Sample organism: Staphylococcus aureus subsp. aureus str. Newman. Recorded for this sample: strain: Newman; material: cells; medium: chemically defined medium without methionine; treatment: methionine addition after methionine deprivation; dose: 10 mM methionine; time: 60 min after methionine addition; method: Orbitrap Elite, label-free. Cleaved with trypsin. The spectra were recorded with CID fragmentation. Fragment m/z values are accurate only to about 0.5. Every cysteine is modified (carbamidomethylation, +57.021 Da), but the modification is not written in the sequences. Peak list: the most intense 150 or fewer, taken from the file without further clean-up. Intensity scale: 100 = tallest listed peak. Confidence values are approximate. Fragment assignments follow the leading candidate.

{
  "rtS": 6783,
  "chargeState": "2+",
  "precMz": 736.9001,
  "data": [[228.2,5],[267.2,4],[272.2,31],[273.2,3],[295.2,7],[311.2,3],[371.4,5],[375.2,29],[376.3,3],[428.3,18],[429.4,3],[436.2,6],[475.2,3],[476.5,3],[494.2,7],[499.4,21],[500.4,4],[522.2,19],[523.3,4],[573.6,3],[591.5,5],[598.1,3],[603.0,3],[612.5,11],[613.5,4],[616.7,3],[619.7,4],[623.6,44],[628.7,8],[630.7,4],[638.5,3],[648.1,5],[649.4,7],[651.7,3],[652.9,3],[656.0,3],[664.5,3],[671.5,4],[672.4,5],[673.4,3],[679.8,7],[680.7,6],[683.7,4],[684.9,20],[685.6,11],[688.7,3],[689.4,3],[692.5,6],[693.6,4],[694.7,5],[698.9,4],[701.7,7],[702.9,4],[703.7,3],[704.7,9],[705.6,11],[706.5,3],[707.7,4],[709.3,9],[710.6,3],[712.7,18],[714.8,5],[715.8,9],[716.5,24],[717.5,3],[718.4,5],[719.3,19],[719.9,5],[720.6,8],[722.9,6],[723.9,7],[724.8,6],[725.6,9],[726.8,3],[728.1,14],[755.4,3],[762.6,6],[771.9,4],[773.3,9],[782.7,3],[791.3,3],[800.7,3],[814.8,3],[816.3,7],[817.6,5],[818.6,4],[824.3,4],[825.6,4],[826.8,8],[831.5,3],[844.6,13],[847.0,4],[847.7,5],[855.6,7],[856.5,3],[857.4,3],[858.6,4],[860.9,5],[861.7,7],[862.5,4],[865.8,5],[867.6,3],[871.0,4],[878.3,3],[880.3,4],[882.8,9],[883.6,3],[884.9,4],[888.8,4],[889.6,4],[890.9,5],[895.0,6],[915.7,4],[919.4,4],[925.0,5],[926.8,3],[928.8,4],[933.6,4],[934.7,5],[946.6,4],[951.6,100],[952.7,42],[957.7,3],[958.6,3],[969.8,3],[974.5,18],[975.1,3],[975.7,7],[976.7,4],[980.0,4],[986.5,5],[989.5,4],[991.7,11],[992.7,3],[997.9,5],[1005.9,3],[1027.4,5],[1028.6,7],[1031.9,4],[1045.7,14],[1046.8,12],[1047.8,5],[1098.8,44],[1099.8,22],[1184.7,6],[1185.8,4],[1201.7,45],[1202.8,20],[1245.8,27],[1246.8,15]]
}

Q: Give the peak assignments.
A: 272.2 -> y2 | 428.3 -> y4 | 499.4 -> y5 | 612.5 -> y6 | 951.6 -> y9 | 1098.8 -> y10 | 1245.8 -> y11 | 623.6 -> y11^2 | 228.2 -> b2 | 375.2 -> b3 | 522.2 -> b4 | 974.5 -> b8 | 1045.7 -> b9 | 1201.7 -> b11 | 933.6 -> y9-18 | 1028.6 -> b9-17 | 728.1 -> p-18^2 | 376.3 -> b3 13C | 429.4 -> y4 13C | 500.4 -> y5 13C | 523.3 -> b4 13C | 613.5 -> y6 13C | 952.7 -> y9 13C | 1046.8 -> b9 13C | 1099.8 -> y10 13C | 1202.8 -> b11 13C | 1246.8 -> y11 13C

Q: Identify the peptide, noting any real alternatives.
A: NIM[Oxidation]FPLEIAGVPR [99%]

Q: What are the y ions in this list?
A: y2, y4, y5, y6, y9, y10 and y11.

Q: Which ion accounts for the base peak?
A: Assignment for m/z 951.6: y9, i.e. the last 9 residues (PLEIAGVPR), charge 1+.

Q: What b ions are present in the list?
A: b2, b3, b4, b8, b9 and b11.